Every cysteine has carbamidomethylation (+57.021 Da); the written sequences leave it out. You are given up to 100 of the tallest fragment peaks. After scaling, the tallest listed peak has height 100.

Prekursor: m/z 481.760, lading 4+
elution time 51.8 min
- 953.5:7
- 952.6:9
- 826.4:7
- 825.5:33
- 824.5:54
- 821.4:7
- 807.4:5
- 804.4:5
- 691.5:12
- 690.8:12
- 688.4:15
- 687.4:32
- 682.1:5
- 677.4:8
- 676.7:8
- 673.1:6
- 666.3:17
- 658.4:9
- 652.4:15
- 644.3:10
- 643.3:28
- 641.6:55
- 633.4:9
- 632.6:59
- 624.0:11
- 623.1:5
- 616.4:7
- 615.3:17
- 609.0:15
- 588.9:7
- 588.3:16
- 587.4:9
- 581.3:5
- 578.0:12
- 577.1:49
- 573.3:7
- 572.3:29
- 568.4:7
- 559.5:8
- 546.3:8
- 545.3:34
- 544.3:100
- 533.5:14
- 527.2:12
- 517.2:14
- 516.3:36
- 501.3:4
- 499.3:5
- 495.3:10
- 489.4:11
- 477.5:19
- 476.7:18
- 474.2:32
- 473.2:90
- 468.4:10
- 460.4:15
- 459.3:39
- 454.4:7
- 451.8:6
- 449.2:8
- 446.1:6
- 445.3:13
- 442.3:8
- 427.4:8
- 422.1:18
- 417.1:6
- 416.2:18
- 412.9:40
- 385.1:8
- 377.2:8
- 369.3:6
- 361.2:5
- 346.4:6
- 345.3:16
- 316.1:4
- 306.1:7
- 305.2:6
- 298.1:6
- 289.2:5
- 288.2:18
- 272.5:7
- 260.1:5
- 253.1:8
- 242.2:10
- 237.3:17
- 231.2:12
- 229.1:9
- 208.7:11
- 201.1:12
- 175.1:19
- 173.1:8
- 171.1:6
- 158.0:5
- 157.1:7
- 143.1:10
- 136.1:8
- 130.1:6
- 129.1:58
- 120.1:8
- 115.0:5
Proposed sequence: RMQGAVESLKHDLNGLR
P(correct): 99%
Modified residues: none
Elemental formula: C80H138N28O25S
Calculated monoisotopic mass: 1923.0109 Da
Explained intensity: 61%
Bond coverage: 13 of 16
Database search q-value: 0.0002
From protein: Ribosome-recycling factor (frr, A0A147I209)
Fragment annotation: 129.1 [a1]; 157.1 [y1-H2O]; 173.1 [y3^2+]; 175.1 [y1]; 208.7 [b3^2+]; 237.3 [b4^2+]; 260.1 [a2]; 288.2 [b2 or y2]; 345.3 [y3]; 412.9 [y7^2+]; 416.2 [b3]; 417.1 [b3 13C]; 442.3 [y4-NH3]; 445.3 [a4]; 459.3 [y4]; 460.4 [y4 13C]; 473.2 [b4]; 474.2 [b4 13C]; 476.7 [y8^2+]; 516.3 [a5]; 527.2 [b5-NH3 or b14^3+]; 533.5 [y9^2+]; 544.3 [b5]; 545.3 [b5 13C]; 572.3 [y5]; 573.3 [y5 13C]; 577.1 [y10^2+]; 641.6 [y11^2+]; 643.3 [b6]; 644.3 [b6 13C]; 687.4 [y6]; 688.4 [y6 13C]; 824.5 [y7]; 825.5 [y7 13C]; 952.6 [y8]; 953.5 [y8 13C]

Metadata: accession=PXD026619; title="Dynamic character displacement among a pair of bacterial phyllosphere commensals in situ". The study covers Rhizobium sp. Leaf68 and Sphingomonas sp. Leaf257. The peptides come from proteins digested with trypsin. The peptide ions were fragmented by HCD; the mass spectrometer was Orbitrap Fusion. The fragment scans are low resolution (about ±0.5 m/z).